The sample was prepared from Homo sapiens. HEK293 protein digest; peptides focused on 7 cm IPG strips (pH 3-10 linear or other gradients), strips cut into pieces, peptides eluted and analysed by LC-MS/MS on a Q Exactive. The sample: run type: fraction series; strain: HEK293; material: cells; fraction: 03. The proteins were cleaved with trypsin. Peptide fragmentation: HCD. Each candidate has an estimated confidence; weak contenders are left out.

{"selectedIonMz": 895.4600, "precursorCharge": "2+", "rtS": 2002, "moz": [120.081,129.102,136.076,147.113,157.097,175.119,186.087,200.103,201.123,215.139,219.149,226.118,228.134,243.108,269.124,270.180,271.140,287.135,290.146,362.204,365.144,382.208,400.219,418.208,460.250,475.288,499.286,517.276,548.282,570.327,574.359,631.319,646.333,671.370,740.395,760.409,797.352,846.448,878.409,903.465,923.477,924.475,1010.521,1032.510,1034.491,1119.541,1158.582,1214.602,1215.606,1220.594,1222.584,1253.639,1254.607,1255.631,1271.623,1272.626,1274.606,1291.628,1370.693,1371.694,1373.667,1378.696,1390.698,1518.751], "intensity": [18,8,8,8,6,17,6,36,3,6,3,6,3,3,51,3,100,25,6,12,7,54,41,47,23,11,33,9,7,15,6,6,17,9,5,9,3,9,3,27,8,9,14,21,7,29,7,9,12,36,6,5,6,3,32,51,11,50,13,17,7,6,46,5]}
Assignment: [+43.0058]-AATIVATSEGSLWGLDR
Estimated probability: 99%
Calculated monoisotopic mass: 1788.9006 Da
Precursor error: +2.7 ppm
Bonds covered: 13 of 16
Protein match: cAMP-dependent protein kinase type II-alpha regulatory subunit (PRKAR2A, P13861)
Residues: 218-234
Organism: Homo sapiens
Precursor neutral mass: 1788.905 Da
Stretches of unproven order: A1-A2, S11-L12, G14-L15
Matched peaks: 175.119 (y1); 290.146 (y2); 460.250 (y4); 646.333 (y5); 846.448 (y7); 903.465 (y8); 1032.510 (y9); 1119.541 (y10); 1220.594 (y11); 1291.628 (y12); 1390.698 (y13); 186.087 (b2); 287.135 (b3); 400.219 (b4); 499.286 (b5); 570.327 (b6); 671.370 (b7); 1274.606 (y12-NH3); 1373.667 (y13-NH3); 269.124 (b3-H2O); 382.208 (b4-H2O); 740.395 (b8-H2O); 201.123 (internal-SL); 215.139 (internal-TI)